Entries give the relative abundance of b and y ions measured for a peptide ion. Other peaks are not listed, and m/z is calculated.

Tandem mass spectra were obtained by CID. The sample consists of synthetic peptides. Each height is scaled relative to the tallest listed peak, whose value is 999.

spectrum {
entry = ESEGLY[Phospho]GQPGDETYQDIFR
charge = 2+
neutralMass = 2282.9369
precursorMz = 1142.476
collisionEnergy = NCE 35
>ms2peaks
435.27,20 = y_3
550.30,40 = y_4
678.36,50 = y_5
759.26,30 = b_6
816.28,20 = b_7
841.42,80 = y_6
884.86,20 = y_14 2+
942.47,80 = y_7
944.34,210 = b_8
969.92,120 = y_16 2+
1034.44,60 = y_17 2+
1071.51,60 = y_8
1077.95,10 = y_18 2+
1098.41,30 = b_10
1186.54,30 = y_9
1213.44,30 = b_11
1243.56,30 = y_10
1340.61,999 = y_11
1342.48,110 = b_12
1443.53,10 = b_13
1468.67,30 = y_12
1525.69,140 = y_13
1606.59,20 = b_14
1734.65,20 = b_15
1768.72,40 = y_14
1849.68,10 = b_16
}

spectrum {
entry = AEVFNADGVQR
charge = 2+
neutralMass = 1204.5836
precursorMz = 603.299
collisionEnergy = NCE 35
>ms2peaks
175.12,30 = y_1
201.09,230 = b_2
287.65,20 = y_5 2+
300.16,330 = b_3
303.18,250 = y_2
380.19,20 = y_7 2+
402.25,110 = y_3
447.22,150 = b_4
453.73,80 = y_8 2+
459.27,380 = y_4
503.26,999 = y_9 2+
561.27,200 = b_5
567.78,110 = y_10 2+
574.29,779 = y_5
632.30,200 = b_6
645.33,500 = y_6
747.33,190 = b_7
759.37,739 = y_7
804.35,40 = b_8
903.42,170 = b_9
906.44,909 = y_8
1005.51,280 = y_9
1031.48,100 = b_10
}

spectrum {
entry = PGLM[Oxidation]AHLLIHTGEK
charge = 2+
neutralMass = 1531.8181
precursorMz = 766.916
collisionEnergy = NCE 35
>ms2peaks
333.18,154 = y_3
399.23,77 = y_7 2+
415.20,154 = b_4
434.22,384 = y_4
486.24,384 = b_5
524.30,77 = y_9 2+
550.31,154 = b_10 2+
559.82,230 = y_10 2+
571.28,692 = y_5
623.30,307 = b_6
629.34,77 = b_12 2+
633.34,230 = y_11 2+
684.37,692 = y_6
689.88,230 = y_12 2+
693.86,999 = b_13 2+
718.39,230 = y_13 2+
736.38,845 = b_7
797.45,692 = y_7
849.47,538 = b_8
910.54,461 = y_8
962.55,692 = b_9
1047.59,538 = y_9
1099.61,461 = b_10
1118.63,384 = y_10
1200.66,154 = b_11
}

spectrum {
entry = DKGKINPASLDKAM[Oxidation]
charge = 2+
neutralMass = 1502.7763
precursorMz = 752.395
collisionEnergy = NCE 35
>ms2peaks
237.09,10 = y_2
244.13,30 = b_2
301.15,40 = b_3
365.19,110 = y_3
377.22,10 = b_7 2+
412.73,30 = b_8 2+
429.25,80 = b_4
456.25,30 = b_9 2+
480.21,70 = y_4
481.73,10 = y_9 2+
512.79,20 = b_10 2+
538.28,20 = y_10 2+
542.33,140 = b_5
570.31,30 = b_11 2+
593.30,90 = y_5
602.32,80 = y_11 2+
630.83,310 = y_12 2+
634.35,150 = b_12 2+
656.37,390 = b_6
669.87,290 = b_13 2+
680.33,120 = y_6
694.88,999 = y_13 2+
824.46,100 = b_8
848.42,370 = y_8
911.49,60 = b_9
962.46,310 = y_9
1024.58,130 = b_10
1075.55,190 = y_10
1139.61,200 = b_11
1203.64,10 = y_11
1260.66,40 = y_12
1267.70,60 = b_12
}

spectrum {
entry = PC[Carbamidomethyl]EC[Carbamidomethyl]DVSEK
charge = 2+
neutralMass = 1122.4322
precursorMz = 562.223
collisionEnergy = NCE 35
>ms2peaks
258.09,420 = b_2
276.16,80 = y_2
363.19,410 = y_3
387.13,240 = b_3
462.26,799 = y_4
513.70,380 = y_8 2+
547.16,170 = b_4
577.28,120 = y_5
662.19,909 = b_5
737.31,360 = y_6
761.26,220 = b_6
848.29,250 = b_7
866.36,999 = y_7
977.33,150 = b_8
1026.39,460 = y_8
}

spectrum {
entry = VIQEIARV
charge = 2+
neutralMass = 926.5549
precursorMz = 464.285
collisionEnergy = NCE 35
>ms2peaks
213.16,260 = b_2
229.66,10 = y_4 2+
274.19,170 = y_2
341.22,230 = b_3
345.22,330 = y_3
358.21,609 = y_6 2+
405.75,999 = b_7 2+
414.75,100 = y_7 2+
458.31,150 = y_4
470.26,70 = b_4
583.34,170 = b_5
587.35,410 = y_5
654.38,100 = b_6
715.41,809 = y_6
810.48,110 = b_7
828.49,20 = y_7
}

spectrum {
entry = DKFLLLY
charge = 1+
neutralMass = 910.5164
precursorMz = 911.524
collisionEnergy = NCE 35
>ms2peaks
391.20,20 = b_3
504.28,90 = b_4
617.37,380 = b_5
668.40,20 = y_5
730.45,999 = b_6
796.50,30 = y_6
}

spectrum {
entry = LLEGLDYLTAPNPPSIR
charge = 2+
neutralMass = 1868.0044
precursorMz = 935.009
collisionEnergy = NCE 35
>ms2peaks
413.24,20 = b_4
472.29,20 = y_4
526.32,20 = b_5
569.34,280 = y_5
641.35,50 = b_6
683.38,30 = y_6
728.89,20 = y_13 2+
757.40,20 = y_14 2+
780.44,999 = y_7
804.41,180 = b_7
821.93,50 = y_15 2+
851.47,410 = y_8
878.47,30 = y_16 2+
917.50,280 = b_8
952.52,370 = y_9
1018.55,160 = b_9
1065.61,140 = y_10
1089.58,320 = b_10
1186.64,20 = b_11
1228.67,90 = y_11
1300.68,140 = b_12
1343.70,90 = y_12
1397.73,20 = b_13
1456.78,10 = y_13
1513.80,20 = y_14
1694.90,20 = b_16
}

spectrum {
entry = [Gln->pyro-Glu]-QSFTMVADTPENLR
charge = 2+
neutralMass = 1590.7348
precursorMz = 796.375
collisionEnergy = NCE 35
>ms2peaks
288.20,40 = y_2
346.14,10 = b_3
402.25,70 = y_3
422.71,10 = y_7 2+
447.19,110 = b_4
458.23,10 = y_8 2+
507.76,50 = y_9 2+
531.29,40 = y_4
573.28,20 = y_10 2+
578.23,370 = b_5
623.81,80 = y_11 2+
628.34,859 = y_5
677.30,849 = b_6
697.34,140 = y_12 2+
729.39,440 = y_6
740.86,60 = y_13 2+
748.33,470 = b_7
844.42,470 = y_7
863.36,100 = b_8
915.45,999 = y_8
964.41,779 = b_9
1014.52,300 = y_9
1061.46,10 = b_10
1145.56,50 = y_10
1304.55,30 = b_12
1417.63,90 = b_13
}

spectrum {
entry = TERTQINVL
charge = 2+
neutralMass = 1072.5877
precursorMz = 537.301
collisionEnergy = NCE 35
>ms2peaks
231.17,50 = y_2
345.21,40 = y_3
387.20,20 = b_3
422.26,100 = y_7 2+
458.30,220 = y_4
471.75,999 = b_8 2+
616.30,50 = b_5
687.40,10 = y_6
729.39,160 = b_6
843.43,140 = b_7
942.50,40 = b_8
}

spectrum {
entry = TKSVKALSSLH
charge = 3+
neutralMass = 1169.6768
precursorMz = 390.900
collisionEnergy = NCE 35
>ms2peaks
156.08,110 = y_1
159.09,10 = b_3 2+
230.15,120 = b_2
269.16,20 = y_2
272.68,30 = b_5 2+
278.66,30 = y_5 2+
308.19,50 = b_6 2+
314.18,30 = y_6 2+
317.18,20 = b_3
356.19,80 = y_3
364.74,110 = b_7 2+
378.22,150 = y_7 2+
408.25,20 = b_8 2+
416.25,60 = b_4
427.76,50 = y_8 2+
443.22,340 = y_4
451.77,20 = b_9 2+
471.27,999 = y_9 2+
508.31,50 = b_10 2+
535.32,50 = y_10 2+
544.35,110 = b_5
556.31,110 = y_5
615.38,20 = b_6
627.35,110 = y_6
755.44,20 = y_7
}

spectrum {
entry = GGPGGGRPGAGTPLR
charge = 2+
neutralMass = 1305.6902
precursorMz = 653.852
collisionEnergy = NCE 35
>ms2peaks
212.10,20 = b_3
269.12,30 = b_4
326.15,50 = b_5
383.17,60 = b_6
384.72,30 = y_8 2+
385.26,120 = y_3
461.73,20 = b_12 2+
462.77,30 = y_9 2+
486.30,30 = y_4
491.28,30 = y_10 2+
510.25,40 = b_13 2+
519.79,30 = y_11 2+
539.27,430 = b_7
543.32,60 = y_5
548.30,10 = y_12 2+
566.80,80 = b_14 2+
596.83,80 = y_13 2+
614.36,50 = y_6
625.34,40 = y_14 2+
636.32,220 = b_8
671.38,40 = y_7
693.34,30 = b_9
764.38,50 = b_10
768.44,999 = y_8
821.40,50 = b_11
922.45,280 = b_12
924.54,40 = y_9
1132.59,310 = b_14
}